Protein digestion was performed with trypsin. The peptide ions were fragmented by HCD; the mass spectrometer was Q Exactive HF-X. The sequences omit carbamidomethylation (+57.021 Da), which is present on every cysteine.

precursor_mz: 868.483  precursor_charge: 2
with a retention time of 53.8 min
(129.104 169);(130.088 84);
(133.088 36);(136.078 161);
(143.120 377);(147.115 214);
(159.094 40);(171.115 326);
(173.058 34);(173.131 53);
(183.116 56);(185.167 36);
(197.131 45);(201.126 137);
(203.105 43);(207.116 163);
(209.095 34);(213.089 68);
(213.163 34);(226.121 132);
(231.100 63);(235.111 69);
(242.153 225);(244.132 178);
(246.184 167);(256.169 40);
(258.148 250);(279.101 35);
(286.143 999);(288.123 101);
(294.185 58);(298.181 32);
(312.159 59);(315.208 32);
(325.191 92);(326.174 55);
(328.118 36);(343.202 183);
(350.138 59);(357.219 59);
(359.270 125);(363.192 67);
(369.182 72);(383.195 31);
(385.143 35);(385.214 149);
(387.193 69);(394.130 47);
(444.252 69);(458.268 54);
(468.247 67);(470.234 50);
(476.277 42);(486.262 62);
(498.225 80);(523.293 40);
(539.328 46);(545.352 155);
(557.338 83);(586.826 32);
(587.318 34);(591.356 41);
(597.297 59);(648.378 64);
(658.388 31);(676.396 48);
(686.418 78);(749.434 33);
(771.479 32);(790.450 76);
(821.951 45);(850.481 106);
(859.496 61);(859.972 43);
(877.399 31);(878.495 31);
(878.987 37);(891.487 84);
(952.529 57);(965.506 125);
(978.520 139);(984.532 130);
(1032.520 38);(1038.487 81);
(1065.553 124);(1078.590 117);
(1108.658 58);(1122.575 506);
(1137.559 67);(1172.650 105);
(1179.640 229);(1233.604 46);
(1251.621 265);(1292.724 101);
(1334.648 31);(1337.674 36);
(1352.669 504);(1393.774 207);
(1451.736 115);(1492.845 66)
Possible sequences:
1. DKVTITLDTTGPSLFK [tentative, 45%]
2. DKVTLTLDTTGPSLFK [tentative, 45%]
Leucine and isoleucine cannot be told apart here.
Precursor neutral mass: 1734.951 Da
Peak labels (first sequence): y1 at 147.115 | y2 at 294.185 | y5 at 591.356 | y6 at 648.378 | y7 at 749.434 | y8 at 850.481 | y9 at 965.506 | y10 at 1078.590 | y11 at 1179.640 | y12 at 1292.724 | y13 at 1393.774 | y14 at 1492.845 | b2 at 244.132 | b3 at 343.202 | b4 at 444.252 | b5 at 557.338 | b6 at 658.388 | b7 at 771.479 | y1-H2O at 129.104 | y1-NH3 at 130.088 | b2-H2O at 226.121 | b3-H2O at 325.191 | b3-NH3 at 326.174 | b5-H2O at 539.328 | a3 at 315.208 | precursor-NH3²⁺ at 859.972 | int(PSL) at 298.181
Probable co-eluting peptide: TDAITVVGFDGTEDGLK (2+), giving b3 at 288.123 | y10 at 1038.487 | y11 at 1137.559 | y13 at 1337.674